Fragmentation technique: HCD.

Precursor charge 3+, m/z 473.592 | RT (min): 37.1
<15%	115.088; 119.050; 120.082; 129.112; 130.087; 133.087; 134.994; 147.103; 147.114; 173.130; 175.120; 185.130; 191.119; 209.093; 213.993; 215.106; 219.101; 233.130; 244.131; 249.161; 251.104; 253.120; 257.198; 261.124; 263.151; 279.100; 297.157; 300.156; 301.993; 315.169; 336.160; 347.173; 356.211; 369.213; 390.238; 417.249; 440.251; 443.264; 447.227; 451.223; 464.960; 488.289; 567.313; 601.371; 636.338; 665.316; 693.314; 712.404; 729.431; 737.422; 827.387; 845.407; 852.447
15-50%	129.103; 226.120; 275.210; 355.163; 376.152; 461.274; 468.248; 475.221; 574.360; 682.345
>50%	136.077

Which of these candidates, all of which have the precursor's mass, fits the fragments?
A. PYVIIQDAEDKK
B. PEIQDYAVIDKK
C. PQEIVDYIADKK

Answer: C
Ion types: b and y; matched: 4 for A, 4 for B and 14 for C.

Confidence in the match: 0.99
Ions assigned: y1 at 147.114, y2 at 275.210, y3 at 390.238, y4 at 461.274, y5 at 574.360, y6 at 737.422, y6^2 at 369.213, y7 at 852.447, b2 at 226.120, b3 at 355.163, b4 at 468.248, b5 at 567.313, b6 at 682.345, b7 at 845.407, y1-H2O at 129.103, y1-NH3 at 130.087, y2-H2O at 257.198, y4-H2O at 443.264, b2-NH3 at 209.093, b4-NH3 at 451.223, b6-NH3 at 665.316, a4 at 440.251, int IA at 185.130, int VD at 215.106, int DK at 244.131, int DY-CO at 251.104, int DY at 279.100, int IAD at 300.156, int ADK at 315.169, Imm-Y at 136.077
Likely also present: FAQLALER (2+), giving y1 at 175.120, b3 at 347.173, y3 at 417.249, y4 at 488.289, y5 at 601.371, y6 at 729.431